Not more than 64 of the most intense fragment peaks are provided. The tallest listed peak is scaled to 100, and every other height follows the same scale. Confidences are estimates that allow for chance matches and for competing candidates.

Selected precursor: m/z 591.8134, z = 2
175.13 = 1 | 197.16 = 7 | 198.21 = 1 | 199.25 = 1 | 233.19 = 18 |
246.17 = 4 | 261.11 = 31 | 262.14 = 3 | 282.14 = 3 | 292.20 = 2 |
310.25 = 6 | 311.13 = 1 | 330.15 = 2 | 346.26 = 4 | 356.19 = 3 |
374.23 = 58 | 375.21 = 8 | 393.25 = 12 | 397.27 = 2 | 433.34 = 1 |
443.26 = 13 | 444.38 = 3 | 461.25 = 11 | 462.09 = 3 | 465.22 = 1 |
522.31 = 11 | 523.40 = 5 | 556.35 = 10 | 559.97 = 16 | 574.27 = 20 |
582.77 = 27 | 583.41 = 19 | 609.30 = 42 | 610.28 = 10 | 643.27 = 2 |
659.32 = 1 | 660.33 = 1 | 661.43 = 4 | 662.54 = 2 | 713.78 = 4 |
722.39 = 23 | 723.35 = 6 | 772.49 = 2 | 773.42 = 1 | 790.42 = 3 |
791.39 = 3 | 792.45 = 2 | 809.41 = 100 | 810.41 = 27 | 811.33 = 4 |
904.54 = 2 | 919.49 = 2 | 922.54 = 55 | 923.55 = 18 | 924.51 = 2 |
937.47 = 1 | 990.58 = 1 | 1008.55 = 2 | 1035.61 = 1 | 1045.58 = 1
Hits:
- M[+15.9949]LLSLSEFAR (prob. 99%)
Mods: oxidation on M1; Calculated mass: 1181.6114 Da; Precursor error: +0.7 ppm; Matched intensity: 84%; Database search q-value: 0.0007; Protein: Transcription regulatory protein SNF2 (SNF2, P22082); Protein positions: 293-302; Stretches of unproven order: M1-L2
Labelled peaks:
y1	175.13
y2	246.17
y3	393.25
y4	522.31
y5	609.30
y6	722.39
y7	809.41
y8	922.54
b2	261.11
b3	374.23
b4	461.25
b5	574.27
b6	661.43
b7	790.42
b8	937.47
b9	1008.55
y7-H2O	791.39
b3-H2O	356.19
b4-H2O	443.26
b5-H2O	556.35
a2	233.19
a3	346.26
prec-H2O++	582.77
b4-H2O isotope	444.38
b4 isotope	462.09
y4 isotope	523.40
y5 isotope	610.28
b6 isotope	662.54
y6 isotope	723.35
y7 isotope	810.41
y8 isotope	923.55

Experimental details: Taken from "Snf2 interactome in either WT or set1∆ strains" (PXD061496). The material is from Saccharomyces cerevisiae. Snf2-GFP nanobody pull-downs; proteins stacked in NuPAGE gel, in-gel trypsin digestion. Recorded for this sample: material: Snf2-GFP affinity purification; extract: GFP nanobody pull-down, in-gel trypsin digest. The proteins were cleaved with trypsin. These spectra were measured on Orbitrap Fusion. Fragments were measured at unit resolution, so match them within 0.5 m/z.